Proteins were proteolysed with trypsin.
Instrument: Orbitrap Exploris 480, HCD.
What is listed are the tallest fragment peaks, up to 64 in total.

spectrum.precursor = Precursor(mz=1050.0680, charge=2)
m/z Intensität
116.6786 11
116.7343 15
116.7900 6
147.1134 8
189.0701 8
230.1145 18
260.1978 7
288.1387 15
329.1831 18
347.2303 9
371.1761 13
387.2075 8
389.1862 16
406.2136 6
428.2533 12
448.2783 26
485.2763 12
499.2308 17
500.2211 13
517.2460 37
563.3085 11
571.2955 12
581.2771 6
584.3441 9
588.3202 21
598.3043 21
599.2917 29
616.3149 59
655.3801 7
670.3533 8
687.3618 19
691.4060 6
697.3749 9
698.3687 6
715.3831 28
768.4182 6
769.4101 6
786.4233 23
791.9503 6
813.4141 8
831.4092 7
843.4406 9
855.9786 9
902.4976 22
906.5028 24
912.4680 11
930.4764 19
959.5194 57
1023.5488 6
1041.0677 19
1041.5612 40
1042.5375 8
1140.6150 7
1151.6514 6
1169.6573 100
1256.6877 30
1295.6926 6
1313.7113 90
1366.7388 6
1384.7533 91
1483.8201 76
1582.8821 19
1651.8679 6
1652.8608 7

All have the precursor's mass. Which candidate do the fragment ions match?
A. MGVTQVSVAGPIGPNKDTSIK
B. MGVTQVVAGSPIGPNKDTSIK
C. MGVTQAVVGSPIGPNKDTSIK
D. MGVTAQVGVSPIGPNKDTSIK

Answer: B, MGVTQVVAGSPIGPNKDTSIK. Matched b and y ion counts: 22 for A, 28 for B, 25 for C and 20 for D.

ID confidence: near certain
Identified fragments:
1169.6573  y11
1384.7533  y14
1313.7113  y13
1483.8201  y15
616.3149  b6
959.5194  y9
1041.5612  prec-NH3++
517.2460  b5
1256.6877  y12
599.2917  b6-NH3
715.3831  b7
448.2783  y4
906.5028  y18++
786.4233  b8
902.4976  y8
588.3202  a6
598.3043  b6-H2O
1041.0677  prec-H2O++
1582.8821  y16
930.4764  b10
329.1831  internal VTQ
230.1145  internal TQ
499.2308  b5-H2O
389.1862  b4
288.1387  b3
371.1761  b4-H2O
500.2211  b5-NH3
428.2533  internal VTQV
912.4680  b10-H2O
563.3085  y5
347.2303  y3
855.9786  y17++
697.3749  b7-H2O
843.4406  b9
189.0701  b2
147.1134  y1
1652.8608  b17 iso1
260.1978  y2
1140.6150  b12
791.9503  y16++
1366.7388  y14-H2O
1295.6926  y13-H2O
1151.6514  y11-H2O
1651.8679  b17
691.4060  y6
768.4182  b8-H2O